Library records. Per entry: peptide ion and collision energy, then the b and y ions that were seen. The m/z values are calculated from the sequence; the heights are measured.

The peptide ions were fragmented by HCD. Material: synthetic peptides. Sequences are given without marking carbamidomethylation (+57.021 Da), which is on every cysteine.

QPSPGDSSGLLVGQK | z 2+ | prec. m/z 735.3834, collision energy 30
147.113,0.160 <y1>
226.119,0.100 <b2>
275.171,0.060 <y2>
313.151,0.070 <b3>
332.193,0.710 <y3>
431.261,0.280 <y4>
544.345,0.170 <y5>
579.312,1.000 <y12++>
622.828,0.240 <y13++>
657.429,0.050 <y6>
671.354,0.060 <y14++>
714.451,0.180 <y7>
801.483,0.200 <y8>
888.515,0.380 <y9>
1003.542,0.130 <y10>
1060.563,0.230 <y11>
1157.616,0.260 <y12>
1244.648,0.210 <y13>

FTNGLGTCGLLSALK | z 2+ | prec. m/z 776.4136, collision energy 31
147.113,0.100 <y1>
249.123,0.150 <b2>
260.197,0.080 <y2>
331.234,0.100 <y3>
363.166,0.030 <b3>
418.266,0.250 <y4>
420.188,0.190 <b4>
431.247,0.020 <y8++>
531.350,0.150 <y5>
533.272,0.020 <b5>
566.823,0.010 <y11++>
644.434,0.030 <y6>
701.456,0.150 <y7>
861.486,0.220 <y8>
962.534,0.170 <y9>
1019.555,1.000 <y10>
1132.639,0.130 <y11>
1189.661,0.200 <y12>
1303.704,0.140 <y13>

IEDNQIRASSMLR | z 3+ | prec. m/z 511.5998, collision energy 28
175.119,0.020 <y1>
243.134,0.100 <b2>
410.727,0.030 <y7++>
467.269,0.030 <y8++>
506.276,0.010 <y4>
531.298,0.020 <y9++>
588.319,0.170 <y10++>
645.833,0.870 <y11++>
664.345,0.020 <y6>
710.354,1.000 <y12++>

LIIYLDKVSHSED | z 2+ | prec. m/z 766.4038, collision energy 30
134.045,0.040 <y1>
227.175,1.000 <b2>
263.087,0.050 <y2>
340.259,0.330 <b3>
350.119,0.080 <y3>
487.178,0.140 <y4>
503.323,0.170 <b4>
515.246,0.060 <y9++>
574.210,0.180 <y5>
596.778,0.210 <y10++>
635.364,0.060 <b11++>
653.320,0.360 <y11++>
673.279,0.100 <y6>
699.885,0.080 <b12++>
709.862,0.090 <y12++>
801.374,0.140 <y7>
916.401,0.280 <y8>
958.597,0.060 <b8>
1029.485,0.340 <y9>
1192.548,0.380 <y10>
1305.632,0.230 <y11>

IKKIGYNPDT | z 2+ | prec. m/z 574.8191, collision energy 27
120.066,0.060 <y1>
235.092,0.030 <y2>
242.186,0.160 <b2>
332.145,0.590 <y3>
370.281,0.080 <b3>
409.250,0.040 <b7++>
446.188,0.120 <y4>
457.777,0.060 <b8++>
483.365,0.150 <b4>
515.290,1.000 <b9++>
518.277,0.220 <y9++>
540.387,0.040 <b5>
609.251,0.010 <y5>
666.273,0.050 <y6>
703.450,0.140 <b6>
779.357,0.090 <y7>
817.493,0.450 <b7>
907.452,0.490 <y8>
1029.573,0.070 <b9>
1035.547,0.100 <y9>

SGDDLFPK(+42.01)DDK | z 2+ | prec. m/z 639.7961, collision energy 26
145.061,0.050 <b2>
147.113,0.030 <y1>
260.088,0.090 <b3>
262.140,0.040 <y2>
375.115,0.200 <b4>
377.167,0.050 <y3>
488.199,0.160 <b5>
547.272,0.040 <y4>
635.267,0.130 <b6>
644.325,1.000 <y5>
791.393,0.600 <y6>
904.477,0.130 <y7>
1019.504,0.090 <y8>
1134.531,0.040 <y9>

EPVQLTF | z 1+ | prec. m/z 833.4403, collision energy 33
166.086,0.091 <y1>
227.103,0.250 <b2>
267.134,0.409 <y2>
326.171,0.500 <b3>
380.218,0.114 <y3>
454.230,1.000 <b4>
508.277,0.136 <y4>
567.314,0.500 <b5>
668.361,0.114 <b6>
704.398,0.091 <y6>

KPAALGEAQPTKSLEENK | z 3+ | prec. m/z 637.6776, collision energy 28
147.113,0.100 <y1>
226.155,0.080 <b2>
261.156,0.250 <y2>
297.192,0.040 <b3>
334.192,0.020 <b7++>
368.229,0.050 <b4>
369.711,0.050 <b8++>
390.198,0.060 <y3>
424.230,0.030 <y7++>
433.740,0.050 <b9++>
481.313,0.080 <b5>
519.241,0.050 <y4>
523.280,0.440 <y9++>
538.335,0.030 <b6>
587.309,0.040 <y10++>
596.838,0.020 <b12++>
622.828,0.130 <y11++>
632.325,0.650 <y5>
667.377,0.230 <b7>
696.896,0.020 <b14++>
715.860,0.230 <y13++>
719.357,0.200 <y6>
738.414,0.290 <b8>
761.417,0.050 <b15++>
772.402,0.190 <y14++>
807.920,0.250 <y15++>
825.938,0.150 <b16++>
843.439,0.410 <y16++>
847.452,0.110 <y7>
866.473,0.350 <b9>
882.960,0.150 <b17++>
891.965,1.000 <y17++>
948.500,0.070 <y8>
1045.552,0.500 <y9>
1064.573,0.050 <b11>
1173.611,0.020 <y10>
1244.648,0.040 <y11>

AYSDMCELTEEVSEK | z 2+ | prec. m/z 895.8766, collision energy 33
147.113,0.330 <y1>
235.108,0.866 <b2>
276.155,0.144 <y2>
322.140,0.206 <b3>
363.187,0.948 <y3>
437.167,0.330 <b4>
462.256,0.516 <y4>
568.207,0.082 <b5>
591.298,0.443 <y5>
612.277,0.082 <y10++>
677.797,0.041 <y11++>
720.341,0.433 <y6>
728.238,0.041 <b6>
821.389,1.000 <y7>
857.280,0.041 <b7>
934.473,0.711 <y8>
970.365,0.031 <b8>
1063.515,0.629 <y9>
1223.546,0.938 <y10>
1354.587,0.309 <y11>
1469.613,0.227 <y12>
1556.646,0.443 <y13>